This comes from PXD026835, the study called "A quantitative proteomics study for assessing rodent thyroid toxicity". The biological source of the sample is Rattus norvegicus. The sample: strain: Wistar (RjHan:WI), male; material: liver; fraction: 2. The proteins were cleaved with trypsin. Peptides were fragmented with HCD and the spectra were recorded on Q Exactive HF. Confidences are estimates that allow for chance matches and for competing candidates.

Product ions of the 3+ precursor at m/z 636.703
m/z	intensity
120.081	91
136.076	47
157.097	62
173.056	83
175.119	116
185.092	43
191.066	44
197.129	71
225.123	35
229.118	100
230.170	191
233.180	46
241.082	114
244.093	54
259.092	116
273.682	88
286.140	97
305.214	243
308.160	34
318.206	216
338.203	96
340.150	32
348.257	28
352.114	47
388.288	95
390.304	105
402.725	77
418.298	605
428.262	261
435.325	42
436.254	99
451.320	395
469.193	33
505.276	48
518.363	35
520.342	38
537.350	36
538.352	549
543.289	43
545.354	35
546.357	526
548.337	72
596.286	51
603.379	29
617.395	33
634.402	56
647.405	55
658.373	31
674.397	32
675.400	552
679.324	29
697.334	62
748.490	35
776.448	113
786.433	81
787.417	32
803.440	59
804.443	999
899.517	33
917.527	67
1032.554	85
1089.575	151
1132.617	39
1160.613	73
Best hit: [+304.2071]-LQEEIDGALPSK[+304.2071]
Reliability: 0.99
Backbone bonds with an ion: 11 of 11; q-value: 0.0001; Protein: Cytochrome P450 3A2 (Cyp3a2, P05183); Location: 332-343; Residues the ladder does not order: none
Peak assignments:
  157.097 internal-PS-28
  173.056 internal-DG
  185.092 internal-PS
  229.118 internal-ID
  241.082 internal-EE-18
  244.093 internal-DGA
  259.092 internal-EE
  286.140 internal-IDG
  305.214 tag ion
  318.206 y3^2
  390.304 a1
  418.298 b1
  451.320 y1
  518.363 a2
  520.342 y2-18
  538.352 y2
  546.357 b2
  617.395 y3-18
  647.405 a3
  658.373 b3-17
  675.400 b3
  748.490 y4
  776.448 a4
  786.433 b4-18
  787.417 b4-17
  804.443 b4
  899.517 b5-18
  917.527 b5
  1032.554 b6
  1089.575 b7
  1132.617 a8
  1160.613 b8